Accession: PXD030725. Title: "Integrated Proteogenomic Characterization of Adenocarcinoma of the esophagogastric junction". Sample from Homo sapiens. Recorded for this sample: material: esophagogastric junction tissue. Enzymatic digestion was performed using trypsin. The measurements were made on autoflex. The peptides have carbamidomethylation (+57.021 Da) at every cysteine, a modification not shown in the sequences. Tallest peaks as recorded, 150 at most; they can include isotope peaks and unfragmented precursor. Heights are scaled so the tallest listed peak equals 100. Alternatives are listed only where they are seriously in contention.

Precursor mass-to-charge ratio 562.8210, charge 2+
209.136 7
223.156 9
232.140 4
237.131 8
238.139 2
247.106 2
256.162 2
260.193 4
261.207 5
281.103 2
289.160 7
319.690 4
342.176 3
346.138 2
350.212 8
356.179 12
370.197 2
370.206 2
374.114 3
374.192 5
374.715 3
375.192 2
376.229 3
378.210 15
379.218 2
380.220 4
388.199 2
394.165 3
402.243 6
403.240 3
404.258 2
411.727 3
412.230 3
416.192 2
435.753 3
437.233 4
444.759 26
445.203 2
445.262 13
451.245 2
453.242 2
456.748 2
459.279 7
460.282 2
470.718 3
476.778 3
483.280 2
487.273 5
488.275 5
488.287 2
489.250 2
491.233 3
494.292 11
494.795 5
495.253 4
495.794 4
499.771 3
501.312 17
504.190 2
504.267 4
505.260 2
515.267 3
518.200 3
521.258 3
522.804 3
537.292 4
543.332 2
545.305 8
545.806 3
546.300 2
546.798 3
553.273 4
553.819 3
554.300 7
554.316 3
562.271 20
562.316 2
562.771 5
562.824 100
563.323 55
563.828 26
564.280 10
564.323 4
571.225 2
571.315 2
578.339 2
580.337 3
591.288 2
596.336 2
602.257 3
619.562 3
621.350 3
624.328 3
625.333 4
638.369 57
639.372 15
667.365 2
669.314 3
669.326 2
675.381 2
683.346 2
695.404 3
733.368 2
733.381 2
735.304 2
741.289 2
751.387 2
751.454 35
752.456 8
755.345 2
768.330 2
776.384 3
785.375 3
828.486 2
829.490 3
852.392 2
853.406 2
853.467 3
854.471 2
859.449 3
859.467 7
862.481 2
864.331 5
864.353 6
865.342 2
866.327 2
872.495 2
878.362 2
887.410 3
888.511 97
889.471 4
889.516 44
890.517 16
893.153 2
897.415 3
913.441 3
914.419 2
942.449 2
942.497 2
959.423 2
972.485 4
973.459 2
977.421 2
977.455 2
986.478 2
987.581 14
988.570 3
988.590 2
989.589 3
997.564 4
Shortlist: {"HVHLHVLGGR": 0.99}
PTMs: none | Chemical formula: C50H81N19O11 | Monoisotopic mass: 1123.6363 Da | Error: -7.9 ppm | Share of listed intensity explained: 63% | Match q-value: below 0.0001 | Protein match: Adenosine 5'-monophosphoramidase HINT1 (HINT1, P49773) | Taxon: Homo sapiens | Specificity: one end was not made by the enzyme | Residues the ladder does not order: G9-R10
Annotated peaks: a2 at 209.136, y2 at 232.140, b2 at 237.131, y3 at 289.160, y6++ at 319.690, b3-H2O at 356.179, b3 at 374.192, b3 iso1 at 375.192, y7++ at 376.229, y4 at 402.243, y8++ at 444.759, y8++ iso1 at 445.262, a4 at 459.279, a4 iso1 at 460.282, b4 at 487.273, y9++ at 494.292, y9++ iso1 at 494.795, y5 at 501.312, precursor-H2O++ at 553.819, precursor-NH3++ at 554.300, precursor-H2O++ iso1 at 554.316, precursor++ at 562.824, precursor++ iso1 at 563.323, precursor++ iso2 at 563.828, a5 at 596.336, y6-NH3 at 621.350, b5 at 624.328, y6 at 638.369, y6 iso1 at 639.372, y7 at 751.454, y7 iso1 at 752.456, y8 at 888.511, y8 iso1 at 889.516, y8 iso2 at 890.517, y9 at 987.581, y9 iso1 at 988.590